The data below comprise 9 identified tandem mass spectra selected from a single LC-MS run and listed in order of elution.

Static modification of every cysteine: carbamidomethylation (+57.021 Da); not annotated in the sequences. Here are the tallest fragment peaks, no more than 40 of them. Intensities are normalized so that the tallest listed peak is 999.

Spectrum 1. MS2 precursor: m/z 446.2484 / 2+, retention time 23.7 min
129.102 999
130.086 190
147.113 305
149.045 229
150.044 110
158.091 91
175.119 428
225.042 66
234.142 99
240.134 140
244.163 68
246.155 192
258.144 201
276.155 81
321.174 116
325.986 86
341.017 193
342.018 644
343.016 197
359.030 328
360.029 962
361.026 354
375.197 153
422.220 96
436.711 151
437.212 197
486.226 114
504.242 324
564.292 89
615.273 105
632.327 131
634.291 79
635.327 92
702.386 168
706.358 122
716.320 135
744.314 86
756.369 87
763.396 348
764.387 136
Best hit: KGAAAATSSK
ID confidence: 99%
Not ruled out: nothing close
PTMs: none | Calculated monoisotopic mass: 890.4821 Da | Share of listed intensity explained: 26% | Organism: Homo sapiens
Marked peaks: 129.102 y1-H2O; 147.113 y1; 130.086 y1-NH3; 240.134 b3-NH3; 706.358 y8; 321.174 y3; 234.142 y2; 422.220 y4; 635.327 y7; 564.292 y6

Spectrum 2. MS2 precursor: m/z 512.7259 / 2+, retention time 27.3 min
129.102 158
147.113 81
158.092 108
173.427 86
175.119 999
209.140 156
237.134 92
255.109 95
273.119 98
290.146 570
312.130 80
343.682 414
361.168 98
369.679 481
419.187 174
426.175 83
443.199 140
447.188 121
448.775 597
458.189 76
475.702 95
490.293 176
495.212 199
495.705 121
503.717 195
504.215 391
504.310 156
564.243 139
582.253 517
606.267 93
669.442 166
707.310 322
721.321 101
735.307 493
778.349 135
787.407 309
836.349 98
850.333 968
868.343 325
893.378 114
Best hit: GGGDRYEDR
ID confidence: 99%
Not ruled out: nothing close
PTMs: none | Calculated monoisotopic mass: 1023.4370 Da | Share of listed intensity explained: 65% | Organism: Homo sapiens
Marked peaks: 175.119 y1; 850.333 b8; 290.146 y2; 582.253 y4; 735.307 b7; 369.679 y5++; 504.215 precursor-NH3++; 707.310 a7; 503.717 precursor-H2O++; 419.187 y3; 443.199 b5; 564.243 y4-H2O; 447.188 y7-NH3++; 893.378 y7-NH3; 158.092 y1-NH3; 721.321 y5-NH3; 273.119 y2-NH3; 361.168 y5-NH3++; 836.349 y6-NH3; 475.702 y8-NH3++; 606.267 b6; 426.175 b5-NH3

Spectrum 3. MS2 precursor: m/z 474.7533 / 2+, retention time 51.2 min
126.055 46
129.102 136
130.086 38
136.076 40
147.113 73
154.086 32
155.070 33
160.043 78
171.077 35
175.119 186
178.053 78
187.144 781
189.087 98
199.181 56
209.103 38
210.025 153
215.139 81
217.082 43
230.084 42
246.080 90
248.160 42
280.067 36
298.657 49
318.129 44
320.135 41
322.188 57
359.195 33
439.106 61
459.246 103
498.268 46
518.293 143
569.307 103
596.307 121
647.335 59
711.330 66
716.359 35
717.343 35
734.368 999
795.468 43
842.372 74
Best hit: TISETIER
ID confidence: 99%
Not ruled out: nothing close
PTMs: none | Calculated monoisotopic mass: 947.4924 Da | Share of listed intensity explained: 54% | Organism: Homo sapiens
Marked peaks: 734.368 y6; 187.144 a2; 175.119 y1; 518.293 y4; 215.139 b2; 647.335 y5; 318.129 internal SET; 717.343 y6-NH3; 716.359 y6-H2O
Likely also present: SEEAHAEDSVMDHHFR (4+), giving 217.082 b2; 322.188 y2; 459.246 y3; 596.307 y4; 711.330 y5; 842.372 y6

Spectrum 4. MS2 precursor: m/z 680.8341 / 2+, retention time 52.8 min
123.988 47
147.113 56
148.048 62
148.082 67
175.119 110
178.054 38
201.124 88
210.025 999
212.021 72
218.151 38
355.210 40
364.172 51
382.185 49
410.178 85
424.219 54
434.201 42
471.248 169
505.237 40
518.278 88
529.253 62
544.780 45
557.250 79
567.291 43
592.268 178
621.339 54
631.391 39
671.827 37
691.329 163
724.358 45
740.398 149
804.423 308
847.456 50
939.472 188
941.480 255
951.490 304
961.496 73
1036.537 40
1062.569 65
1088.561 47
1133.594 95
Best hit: ANSHFLVSAGSDR
ID confidence: 99%
Not ruled out: nothing close
PTMs: none | Calculated monoisotopic mass: 1359.6531 Da | Share of listed intensity explained: 34% | Organism: Homo sapiens
Marked peaks: 804.423 y8; 951.490 y9; 592.268 y6; 691.329 y7; 175.119 y1; 410.178 b4; 557.250 b5; 529.253 a5; 382.185 a4; 1088.561 y10; 544.780 y10++; 434.201 y4; 505.237 y5; 671.827 precursor-H2O++

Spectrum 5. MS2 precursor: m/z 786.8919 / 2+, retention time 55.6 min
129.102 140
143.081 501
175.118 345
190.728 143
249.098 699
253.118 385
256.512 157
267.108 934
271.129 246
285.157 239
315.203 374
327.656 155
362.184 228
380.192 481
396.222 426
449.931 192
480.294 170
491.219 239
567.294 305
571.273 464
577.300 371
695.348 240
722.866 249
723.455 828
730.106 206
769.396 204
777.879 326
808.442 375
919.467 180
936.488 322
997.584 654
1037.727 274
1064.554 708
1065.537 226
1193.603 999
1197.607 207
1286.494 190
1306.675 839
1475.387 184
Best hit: EHIEQQIQTYQR
ID confidence: 99%
Not ruled out: nothing close
PTMs: none | Calculated monoisotopic mass: 1571.7692 Da | Share of listed intensity explained: 50% | Organism: Homo sapiens
Marked peaks: 1193.603 y9; 267.108 b2; 1306.675 y10; 1064.554 y8; 249.098 b2-H2O; 380.192 b3; 808.442 y6; 175.118 y1; 777.879 precursor-H2O++; 936.488 y7; 567.294 y4; 695.348 y5; 491.219 b4-H2O; 362.184 b3-H2O; 919.467 y7-NH3

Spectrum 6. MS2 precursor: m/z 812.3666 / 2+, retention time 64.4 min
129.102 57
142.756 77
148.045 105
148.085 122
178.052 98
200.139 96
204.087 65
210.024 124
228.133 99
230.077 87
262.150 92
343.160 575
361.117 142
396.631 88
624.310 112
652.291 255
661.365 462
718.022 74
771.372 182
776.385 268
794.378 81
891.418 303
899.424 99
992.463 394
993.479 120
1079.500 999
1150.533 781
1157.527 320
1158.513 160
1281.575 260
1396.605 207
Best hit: LNDMASTDDGTLQSR
ID confidence: 99%
Not ruled out: nothing close
PTMs: none | Calculated monoisotopic mass: 1622.7206 Da | Share of listed intensity explained: 69% | Organism: Homo sapiens
Marked peaks: 1079.500 y10; 1150.533 y11; 343.160 b3; 661.365 y6; 992.463 y9; 891.418 y8; 776.385 y7; 1281.575 y12; 1396.605 y13; 361.117 internal NDM; 228.133 b2; 200.139 a2; 262.150 y2; 230.077 internal ND

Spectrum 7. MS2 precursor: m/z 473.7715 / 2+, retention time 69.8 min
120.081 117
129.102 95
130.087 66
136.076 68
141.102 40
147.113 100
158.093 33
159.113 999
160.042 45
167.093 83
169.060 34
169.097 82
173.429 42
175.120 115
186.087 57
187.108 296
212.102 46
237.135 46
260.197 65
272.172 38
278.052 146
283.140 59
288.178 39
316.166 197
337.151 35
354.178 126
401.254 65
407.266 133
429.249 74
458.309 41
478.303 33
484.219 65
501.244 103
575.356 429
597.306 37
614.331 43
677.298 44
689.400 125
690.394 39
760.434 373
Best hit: SVANPAFLK
ID confidence: 99%
Not ruled out: nothing close
PTMs: none | Calculated monoisotopic mass: 945.5284 Da | Share of listed intensity explained: 76% | Organism: Homo sapiens
Marked peaks: 159.113 a2; 575.356 y5; 760.434 y7; 187.108 b2; 316.166 internal PAF; 407.266 y3; 354.178 b4-H2O; 689.400 y6; 120.081 Imm-F; 147.113 y1; 129.102 y1-H2O; 169.097 b2-H2O; 429.249 internal PAFL; 130.087 y1-NH3; 260.197 y2; 283.140 internal ANP; 186.087 internal AN; 212.102 internal NP; 288.178 y5++; 478.303 y4; 158.093 internal AN-CO

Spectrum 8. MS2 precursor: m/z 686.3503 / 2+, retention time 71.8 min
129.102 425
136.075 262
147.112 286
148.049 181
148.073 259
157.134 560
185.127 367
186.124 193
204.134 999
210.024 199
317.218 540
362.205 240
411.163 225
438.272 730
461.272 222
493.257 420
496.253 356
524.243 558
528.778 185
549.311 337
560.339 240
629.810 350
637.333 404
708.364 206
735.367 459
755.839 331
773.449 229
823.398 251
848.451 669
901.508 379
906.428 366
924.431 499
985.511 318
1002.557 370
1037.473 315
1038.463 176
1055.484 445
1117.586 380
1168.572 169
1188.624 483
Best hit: ISDAHLADTMIGK
ID confidence: 99%
Not ruled out: nothing close
PTMs: none | Calculated monoisotopic mass: 1370.6864 Da | Share of listed intensity explained: 68% | Organism: Homo sapiens
Marked peaks: 204.134 y2; 848.451 y8; 157.134 internal LA-CO; 524.243 b5; 317.218 y3; 924.431 b9; 735.367 y7; 1055.484 b10; 129.102 y1-H2O; 493.257 y9++; 637.333 b6; 185.127 internal LA; 906.428 b9-H2O; 496.253 a5; 629.810 y12++; 549.311 y5; 985.511 y9; 1037.473 b10-H2O; 147.112 y1; 823.398 b8; 411.163 internal SDAH; 708.364 b7; 186.124 y2-H2O; 528.778 y10++; 1168.572 b11

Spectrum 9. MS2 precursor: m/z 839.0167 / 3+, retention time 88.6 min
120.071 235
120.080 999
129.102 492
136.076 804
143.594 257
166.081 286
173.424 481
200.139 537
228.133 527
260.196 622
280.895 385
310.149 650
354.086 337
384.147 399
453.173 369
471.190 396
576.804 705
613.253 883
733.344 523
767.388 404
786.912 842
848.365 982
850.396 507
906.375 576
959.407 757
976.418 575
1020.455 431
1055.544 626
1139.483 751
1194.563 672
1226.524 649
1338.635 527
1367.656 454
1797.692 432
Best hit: QVFESDEAPDGNSYQDDQDDLK
ID confidence: 90%
Not ruled out: nothing close
PTMs: none | Calculated monoisotopic mass: 2514.0307 Da | Share of listed intensity explained: 48% | Organism: Homo sapiens
Marked peaks: 120.080 Imm-F; 848.365 y7; 136.076 Imm-Y; 959.407 y8-NH3; 1139.483 y9; 1226.524 y10; 260.196 y2; 906.375 b8; 976.418 y8; 200.139 a2; 228.133 b2; 733.344 y6; 129.102 y1-H2O; 384.147 internal PDGN

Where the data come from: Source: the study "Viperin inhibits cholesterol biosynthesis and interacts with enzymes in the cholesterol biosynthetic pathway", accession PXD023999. The specimen is from Homo sapiens. The study asks how the antiviral protein viperin affects cholesterol biosynthesis and which proteins it binds. FLAG-tagged viperin or empty vector was expressed in HEK293T cells, and anti-FLAG immunoprecipitates were analysed by label-free proteomics in triplicate to define the viperin interactome. Sample details: strain: HEK293T; material: cells; genotype: 3x-FLAG empty vector; treatment: anti-FLAG pull-down; extract: anti-FLAG immunoprecipitation. Proteins were digested with trypsin. The instrument in this experiment was Orbitrap Fusion; ions were fragmented by HCD.